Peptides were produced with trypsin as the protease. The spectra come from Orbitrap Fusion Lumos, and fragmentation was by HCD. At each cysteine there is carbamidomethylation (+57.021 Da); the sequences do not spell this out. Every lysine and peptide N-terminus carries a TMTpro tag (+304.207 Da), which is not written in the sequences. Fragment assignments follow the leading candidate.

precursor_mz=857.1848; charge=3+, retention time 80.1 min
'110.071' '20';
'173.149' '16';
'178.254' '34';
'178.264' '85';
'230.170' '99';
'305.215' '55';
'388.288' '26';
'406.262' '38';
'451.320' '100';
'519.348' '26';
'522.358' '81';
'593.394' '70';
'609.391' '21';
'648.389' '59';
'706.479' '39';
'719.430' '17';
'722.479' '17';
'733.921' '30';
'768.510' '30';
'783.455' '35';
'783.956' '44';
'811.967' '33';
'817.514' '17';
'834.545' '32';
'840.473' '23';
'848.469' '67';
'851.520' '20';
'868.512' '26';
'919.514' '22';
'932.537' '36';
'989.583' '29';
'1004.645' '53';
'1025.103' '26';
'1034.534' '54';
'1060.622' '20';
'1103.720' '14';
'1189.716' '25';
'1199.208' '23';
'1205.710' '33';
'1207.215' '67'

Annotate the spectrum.
451.320 y1 | 522.358 y2 | 593.394 y3 | 848.469 b5 | 648.389 b3 | 305.215 whole tag | 1034.534 b7 | 1004.645 y7 | 783.956 b9^2+ isotope | 706.479 y4 | 406.262 b1 | 932.537 b12^2+ | 783.455 b9^2+ | 811.967 b10^2+ | 834.545 y5 | 733.921 b8^2+ | 768.510 y9^2+ | 519.348 b2 | 868.512 b11^2+ | 919.514 b6 | 719.430 b4 | 817.514 y5-17 | 1103.720 y8

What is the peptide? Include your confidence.
TLEAEADKVGLQLAAK
Match confidence: confident
Lower-ranked matches: -